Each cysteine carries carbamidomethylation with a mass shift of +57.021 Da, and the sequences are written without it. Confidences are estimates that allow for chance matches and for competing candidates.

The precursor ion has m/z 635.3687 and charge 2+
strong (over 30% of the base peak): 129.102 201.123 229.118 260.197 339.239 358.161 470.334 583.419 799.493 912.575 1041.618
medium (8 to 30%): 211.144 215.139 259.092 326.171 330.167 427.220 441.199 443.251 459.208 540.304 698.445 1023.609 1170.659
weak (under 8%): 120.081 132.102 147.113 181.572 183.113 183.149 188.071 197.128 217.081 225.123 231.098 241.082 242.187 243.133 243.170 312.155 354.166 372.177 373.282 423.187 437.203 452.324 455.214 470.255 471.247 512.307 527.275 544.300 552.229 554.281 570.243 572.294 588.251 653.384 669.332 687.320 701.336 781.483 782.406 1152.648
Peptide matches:
- VEEITDLPIKL: 99%
Modified residues: none; Elemental formula: C58H100N12O19; Theoretical neutral mass: 1268.7228 Da; Mass error: +0.1 ppm; Backbone bonds with an ion: 10 of 10; Protein match: 26S proteasome non-ATPase regulatory subunit 12 (PSMD12, O00232); Position in protein: 112-122; Order not shown by the fragments: none
Peak labels: 132.10 -> y1; 183.15 -> int LP-28; 197.13 -> int IT-18; 201.12 -> a2; 211.14 -> int LP; 215.14 -> int IT; 217.08 -> int TD; 225.12 -> int EI-18; 229.12 -> b2; 231.10 -> int EE-28; 241.08 -> int EE-18; 242.19 -> y2-18; 243.13 -> int EI; 243.17 -> y2-17; 259.09 -> int EE; 260.20 -> y2; 326.17 -> int DLP; 330.17 -> a3; 339.24 -> int PIK; 354.17 -> int EEI-18; 358.16 -> b3; 372.18 -> int EEI; 373.28 -> y3; 427.22 -> int TDLP; 443.25 -> a4; 452.32 -> y4-18; 459.21 -> int EITD; 470.33 -> y4; 471.25 -> b4; 512.31 -> y9-18^2; 544.30 -> a5; 554.28 -> b5-18; 572.29 -> b5; 583.42 -> y5; 687.32 -> b6; 698.45 -> y6; 781.48 -> y7-18; 799.49 -> y7; 912.58 -> y8; 1023.61 -> y9-18; 1041.62 -> y9; 1152.65 -> y10-18; 1170.66 -> y10

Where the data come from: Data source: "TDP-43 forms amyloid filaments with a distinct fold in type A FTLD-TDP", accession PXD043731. Taxonomy: Homo sapiens. Digestion protease: chymotrypsin. Instrument used: Orbitrap Eclipse. Fragmentation used: HCD.